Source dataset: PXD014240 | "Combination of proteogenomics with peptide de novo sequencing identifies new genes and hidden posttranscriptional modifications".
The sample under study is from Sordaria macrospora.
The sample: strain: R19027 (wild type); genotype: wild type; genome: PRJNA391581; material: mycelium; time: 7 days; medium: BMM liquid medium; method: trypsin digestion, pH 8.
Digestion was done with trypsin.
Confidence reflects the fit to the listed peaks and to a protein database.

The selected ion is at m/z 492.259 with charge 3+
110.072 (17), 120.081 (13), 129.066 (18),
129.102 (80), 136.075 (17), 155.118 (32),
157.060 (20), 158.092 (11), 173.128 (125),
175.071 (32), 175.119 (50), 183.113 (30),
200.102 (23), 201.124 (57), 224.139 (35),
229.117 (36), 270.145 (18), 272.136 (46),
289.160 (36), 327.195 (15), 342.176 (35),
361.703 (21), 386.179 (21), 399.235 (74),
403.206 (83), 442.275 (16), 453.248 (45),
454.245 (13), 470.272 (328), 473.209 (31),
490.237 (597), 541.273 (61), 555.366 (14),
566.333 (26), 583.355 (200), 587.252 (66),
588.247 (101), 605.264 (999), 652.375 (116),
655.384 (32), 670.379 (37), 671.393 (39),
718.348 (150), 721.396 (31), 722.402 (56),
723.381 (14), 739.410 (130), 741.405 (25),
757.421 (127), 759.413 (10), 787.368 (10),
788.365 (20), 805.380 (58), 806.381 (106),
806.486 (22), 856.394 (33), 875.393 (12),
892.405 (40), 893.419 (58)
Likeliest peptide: KAQAALSSLDSNNR
Estimated confidence: 0.99
PTMs: none
Elemental formula: C59H103N21O23
Calculated mass: 1473.7536 Da
Backbone bonds with an ion: 10 of 13
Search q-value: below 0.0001
Species: Sordaria macrospora
Observed mass: 1473.755 Da
Residues the ladder does not order: K1-A4
Ions assigned:
110.072 (17) [?], 120.081 (13) [?], 129.066 (18) [?],
129.102 (80) [?], 136.075 (17) [?], 155.118 (32) [?],
157.060 (20) [int. SS-H2O], 158.092 (11) [y_1-NH3], 173.128 (125) [int. LS-CO],
175.071 (32) [int. SS], 175.119 (50) [y_1], 183.113 (30) [b_2-NH3],
200.102 (23) [int. AQ], 201.124 (57) [int. LS], 224.139 (35) [?],
229.117 (36) [int. LD], 270.145 (18) [?], 272.136 (46) [y_2-NH3],
289.160 (36) [y_2], 327.195 (15) [?], 342.176 (35) [int. AQAA],
361.703 (21) [?], 386.179 (21) [y_3-NH3], 399.235 (74) [b_4],
403.206 (83) [y_3], 442.275 (16) [a_5], 453.248 (45) [b_5-NH3],
454.245 (13) [?], 470.272 (328) [b_5], 473.209 (31) [y_4-NH3],
490.237 (597) [y_4], 541.273 (61) [?], 555.366 (14) [?],
566.333 (26) [b_6-NH3], 583.355 (200) [b_6], 587.252 (66) [y_5-H2O],
588.247 (101) [?], 605.264 (999) [y_5], 652.375 (116) [b_7-H2O],
655.384 (32) [?], 670.379 (37) [?], 671.393 (39) [?],
718.348 (150) [y_6], 721.396 (31) [?], 722.402 (56) [?],
723.381 (14) [?], 739.410 (130) [b_8-H2O], 741.405 (25) [?],
757.421 (127) [b_8], 759.413 (10) [?], 787.368 (10) [y_7-H2O],
788.365 (20) [?], 805.380 (58) [y_7], 806.381 (106) [?],
806.486 (22) [?], 856.394 (33) [?], 875.393 (12) [y_8-NH3],
892.405 (40) [y_8], 893.419 (58) [?]